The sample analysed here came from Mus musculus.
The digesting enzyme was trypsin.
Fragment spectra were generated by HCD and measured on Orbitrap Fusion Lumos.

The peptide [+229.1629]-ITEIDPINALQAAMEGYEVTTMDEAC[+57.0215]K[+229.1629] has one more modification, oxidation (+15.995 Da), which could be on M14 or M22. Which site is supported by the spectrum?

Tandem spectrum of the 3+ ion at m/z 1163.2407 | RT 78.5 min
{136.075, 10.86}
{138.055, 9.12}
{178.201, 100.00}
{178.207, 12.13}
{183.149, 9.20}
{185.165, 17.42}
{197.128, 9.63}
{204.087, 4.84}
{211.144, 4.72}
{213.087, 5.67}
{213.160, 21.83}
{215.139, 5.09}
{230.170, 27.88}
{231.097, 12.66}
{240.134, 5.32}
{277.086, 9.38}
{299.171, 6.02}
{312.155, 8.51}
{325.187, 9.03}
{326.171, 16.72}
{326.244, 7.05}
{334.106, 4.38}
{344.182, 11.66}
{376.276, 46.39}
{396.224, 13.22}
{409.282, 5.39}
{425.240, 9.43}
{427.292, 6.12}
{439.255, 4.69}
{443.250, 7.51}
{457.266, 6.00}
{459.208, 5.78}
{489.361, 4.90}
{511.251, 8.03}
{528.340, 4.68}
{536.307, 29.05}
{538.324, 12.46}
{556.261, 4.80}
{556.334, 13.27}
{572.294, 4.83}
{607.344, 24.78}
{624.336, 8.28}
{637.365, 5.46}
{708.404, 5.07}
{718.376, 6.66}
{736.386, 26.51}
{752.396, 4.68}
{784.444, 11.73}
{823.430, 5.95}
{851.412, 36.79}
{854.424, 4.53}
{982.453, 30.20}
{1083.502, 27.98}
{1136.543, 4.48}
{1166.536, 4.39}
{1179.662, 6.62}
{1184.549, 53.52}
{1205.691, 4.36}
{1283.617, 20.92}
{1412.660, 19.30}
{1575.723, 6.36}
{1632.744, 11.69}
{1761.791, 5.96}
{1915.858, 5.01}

The modification is placed on M14, which gives [+229.1629]-ITEIDPINALQAAM[+15.9949]EGYEVTTMDEAC[+57.0215]K[+229.1629]. When tested against y6 at 982.453, y7 at 1083.502 and y8 at 1184.549, the placement at M14 holds and the placement at M22 does not.

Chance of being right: 95%
What each peak is: 1184.55: y8 | 376.28: y1 | 851.41: y5 | 982.45: y6 | 536.31: y2 | 1083.50: y7 | 230.17: intact tag | 736.39: y4 | 607.34: y3 | 1283.62: y9 | 1412.66: y10 | 326.17: int IDP | 396.22: int PINA | 231.10: int TE | 1632.74: y12 | 344.18: int TEI | 136.08: imm. Y | 277.09: int M[+15.9949]E | 183.15: int PI-CO | 325.19: int PIN | 718.38: y4-H2O | 1575.72: y11 | 299.17: int INA | 1761.79: y13 | 459.21: int TEID | 213.09: int DP | 637.37: int PINALQ | 1915.86: y15-CH4SO | 211.14: int PI | 439.26: int IDPI | 1166.54: y8-H2O | 334.11: int M[+15.9949]EG